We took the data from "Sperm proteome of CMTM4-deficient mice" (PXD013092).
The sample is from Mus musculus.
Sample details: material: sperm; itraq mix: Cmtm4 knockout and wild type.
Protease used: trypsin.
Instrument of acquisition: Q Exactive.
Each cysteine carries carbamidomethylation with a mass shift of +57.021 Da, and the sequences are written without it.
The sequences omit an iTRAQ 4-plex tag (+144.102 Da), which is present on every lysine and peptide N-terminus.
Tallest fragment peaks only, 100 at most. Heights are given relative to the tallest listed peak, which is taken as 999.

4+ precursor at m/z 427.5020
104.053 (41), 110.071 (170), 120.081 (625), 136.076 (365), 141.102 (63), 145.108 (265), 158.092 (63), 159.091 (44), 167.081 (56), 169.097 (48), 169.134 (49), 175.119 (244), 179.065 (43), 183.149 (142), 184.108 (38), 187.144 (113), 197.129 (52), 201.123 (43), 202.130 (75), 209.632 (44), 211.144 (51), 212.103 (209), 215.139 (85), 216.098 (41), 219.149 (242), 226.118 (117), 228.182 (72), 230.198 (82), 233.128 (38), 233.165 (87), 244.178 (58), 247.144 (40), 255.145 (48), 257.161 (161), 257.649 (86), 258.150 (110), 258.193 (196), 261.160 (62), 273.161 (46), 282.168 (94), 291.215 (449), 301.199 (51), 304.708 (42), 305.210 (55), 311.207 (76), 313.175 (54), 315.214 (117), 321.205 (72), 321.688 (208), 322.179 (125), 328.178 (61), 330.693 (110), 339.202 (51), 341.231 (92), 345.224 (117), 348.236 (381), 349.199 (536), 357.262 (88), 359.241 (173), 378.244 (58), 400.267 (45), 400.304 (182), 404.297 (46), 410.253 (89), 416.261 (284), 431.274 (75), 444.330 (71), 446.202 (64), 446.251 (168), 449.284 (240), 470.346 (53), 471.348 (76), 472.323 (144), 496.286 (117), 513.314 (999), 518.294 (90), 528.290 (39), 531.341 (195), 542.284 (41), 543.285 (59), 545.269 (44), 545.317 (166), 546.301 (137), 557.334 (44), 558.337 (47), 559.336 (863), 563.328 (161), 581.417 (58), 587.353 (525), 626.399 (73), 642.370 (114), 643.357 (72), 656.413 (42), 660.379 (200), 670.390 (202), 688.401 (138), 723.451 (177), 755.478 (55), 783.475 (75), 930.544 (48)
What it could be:
#1 LTLDTIFVPNTGK (prob. 99%)
PTMs: only the fixed ones | Error: -4.0 ppm | Matched intensity: 38% | Protein: Non-selective voltage-gated ion channel VDAC3 (Vdac3, Q60931) | Organism: Mus musculus
Interpreted peaks:
m/z 120.081: imm. F
m/z 587.353: b4
m/z 291.215: y1
m/z 348.236: y2
m/z 145.108: whole tag
m/z 449.284: y3
m/z 321.688: y5-H2O 2+
m/z 670.390: b5-H2O
m/z 660.379: y5
m/z 258.193: b1
m/z 359.241: b2
m/z 545.317: y4-H2O
m/z 563.328: y4
m/z 472.323: b3
m/z 688.401: b5
m/z 546.301: y4-NH3
m/z 322.179: y5-NH3 2+
m/z 642.370: y5-H2O
m/z 330.693: y5 2+
m/z 282.168: y4 2+
m/z 341.231: b2-H2O
m/z 230.198: a1
m/z 431.274: y3-H2O
m/z 783.475: b6-H2O
m/z 643.357: y5-NH3
m/z 444.330: a3
m/z 930.544: b7-H2O
m/z 273.161: y4-H2O 2+